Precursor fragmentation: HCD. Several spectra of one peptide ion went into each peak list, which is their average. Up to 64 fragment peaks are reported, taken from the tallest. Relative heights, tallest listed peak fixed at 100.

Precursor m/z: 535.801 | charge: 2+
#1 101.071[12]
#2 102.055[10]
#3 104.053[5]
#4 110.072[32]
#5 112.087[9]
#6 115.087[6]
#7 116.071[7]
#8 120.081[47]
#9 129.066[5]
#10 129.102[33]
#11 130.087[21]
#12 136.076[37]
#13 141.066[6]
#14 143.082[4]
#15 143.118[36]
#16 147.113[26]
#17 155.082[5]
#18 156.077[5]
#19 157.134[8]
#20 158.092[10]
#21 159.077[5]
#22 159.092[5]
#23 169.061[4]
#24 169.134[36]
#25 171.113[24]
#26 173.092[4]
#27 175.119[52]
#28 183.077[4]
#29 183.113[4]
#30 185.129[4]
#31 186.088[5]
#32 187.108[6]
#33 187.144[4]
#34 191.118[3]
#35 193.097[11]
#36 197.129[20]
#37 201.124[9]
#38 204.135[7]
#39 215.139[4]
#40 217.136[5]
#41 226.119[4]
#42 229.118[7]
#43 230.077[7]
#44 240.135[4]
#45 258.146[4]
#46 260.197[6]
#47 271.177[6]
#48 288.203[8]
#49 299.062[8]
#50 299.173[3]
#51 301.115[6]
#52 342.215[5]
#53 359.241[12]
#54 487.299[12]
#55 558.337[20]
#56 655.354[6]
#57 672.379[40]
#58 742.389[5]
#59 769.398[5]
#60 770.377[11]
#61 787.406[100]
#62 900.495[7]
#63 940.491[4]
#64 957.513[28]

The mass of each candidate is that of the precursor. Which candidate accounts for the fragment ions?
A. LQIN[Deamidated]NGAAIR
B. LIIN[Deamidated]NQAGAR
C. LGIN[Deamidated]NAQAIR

Answer: C
Per candidate, the matched b and y ions number 5 for A, 2 for B and 10 for C.

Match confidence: very strong
Ion assignments: 101.07 is immonium Q, 112.09 is immonium R-NH3, 143.12 is a2, 157.13 is AI-CO internal, 158.09 is y1-NH3, 171.11 is b2, 175.12 is y1, 185.13 is AI internal, 186.09 is NA internal, 201.12 is IN[Deamidated]-CO internal, 229.12 is IN[Deamidated] internal, 230.08 is N[Deamidated]N internal, 271.18 is y2-NH3, 288.20 is y2, 301.12 is N[Deamidated]NA internal, 342.22 is y3-NH3, 359.24 is y3, 487.30 is y4, 558.34 is y5, 655.35 is y6-NH3, 672.38 is y6, 770.38 is y7-NH3, 787.41 is y7, 900.50 is y8, 940.49 is y9-NH3, 957.51 is y9